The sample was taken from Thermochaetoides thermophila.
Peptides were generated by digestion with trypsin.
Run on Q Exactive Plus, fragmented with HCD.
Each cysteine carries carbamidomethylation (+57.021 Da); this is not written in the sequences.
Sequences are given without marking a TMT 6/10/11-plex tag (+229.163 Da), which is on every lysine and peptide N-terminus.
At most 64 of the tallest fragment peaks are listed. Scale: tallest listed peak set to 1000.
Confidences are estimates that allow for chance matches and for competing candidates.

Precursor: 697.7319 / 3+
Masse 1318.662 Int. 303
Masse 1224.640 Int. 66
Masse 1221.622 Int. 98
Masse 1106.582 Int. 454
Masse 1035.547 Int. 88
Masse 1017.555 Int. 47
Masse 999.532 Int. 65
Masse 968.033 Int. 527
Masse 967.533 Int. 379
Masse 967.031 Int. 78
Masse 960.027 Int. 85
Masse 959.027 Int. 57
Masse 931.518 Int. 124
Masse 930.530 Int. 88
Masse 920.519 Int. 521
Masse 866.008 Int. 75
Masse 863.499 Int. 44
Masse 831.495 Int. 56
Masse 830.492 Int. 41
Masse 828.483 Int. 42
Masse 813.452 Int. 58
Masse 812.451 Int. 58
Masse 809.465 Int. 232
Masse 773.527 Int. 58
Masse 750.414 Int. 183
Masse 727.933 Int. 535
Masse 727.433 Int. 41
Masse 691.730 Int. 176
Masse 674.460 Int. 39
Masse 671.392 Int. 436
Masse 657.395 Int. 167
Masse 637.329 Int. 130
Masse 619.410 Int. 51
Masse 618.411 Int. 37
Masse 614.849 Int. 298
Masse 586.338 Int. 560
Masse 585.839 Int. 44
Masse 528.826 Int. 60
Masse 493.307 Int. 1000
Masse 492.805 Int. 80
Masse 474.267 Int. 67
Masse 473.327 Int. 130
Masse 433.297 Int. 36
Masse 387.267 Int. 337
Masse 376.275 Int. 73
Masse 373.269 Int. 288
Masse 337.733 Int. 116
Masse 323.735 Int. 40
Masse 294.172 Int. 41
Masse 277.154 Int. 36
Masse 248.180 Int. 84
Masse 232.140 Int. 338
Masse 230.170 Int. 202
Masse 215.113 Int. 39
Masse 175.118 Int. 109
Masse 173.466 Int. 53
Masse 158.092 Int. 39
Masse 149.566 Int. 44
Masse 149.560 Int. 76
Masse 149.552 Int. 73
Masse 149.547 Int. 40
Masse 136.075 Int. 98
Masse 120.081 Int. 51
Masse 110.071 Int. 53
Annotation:
175.118,y1 +R
232.140,y2 +G
474.267,y4 +LE
637.329,y5 +Y
750.414,y6 +L
863.499,y7 +I
920.519,y8 +G
1035.547,y9 +N[+0.9840]
1106.582,y10 +A
1318.662,y12 +PD
674.460,b2 +SK
337.733,b2++
773.527,b3 +V
387.267,b3++
493.307,b5++ +PD
528.826,b6++ +A
586.338,b7++ +N[+0.9840]
614.849,b8++ +G
671.392,b9++ +I
727.933,b10++ +L
809.465,b11++ +Y
866.008,b12++ +L
930.530,b13++ +E
158.092,y1-NH3
215.113,y2-NH3
691.730,precursor-H2O+++
277.154,internal-LY
136.075,immonium Y
230.170,whole tag
Candidate: SKVPDAN[+0.9840]GILYLEGR, probability 99%
Modified residues: deamidation on N7 | Calculated monoisotopic mass: 2090.1778 Da | Precursor mass error: -1.9 ppm | Cleavages seen: 12 of 14 | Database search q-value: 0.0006 | Order not shown by the fragments: S1-K2, P4-D5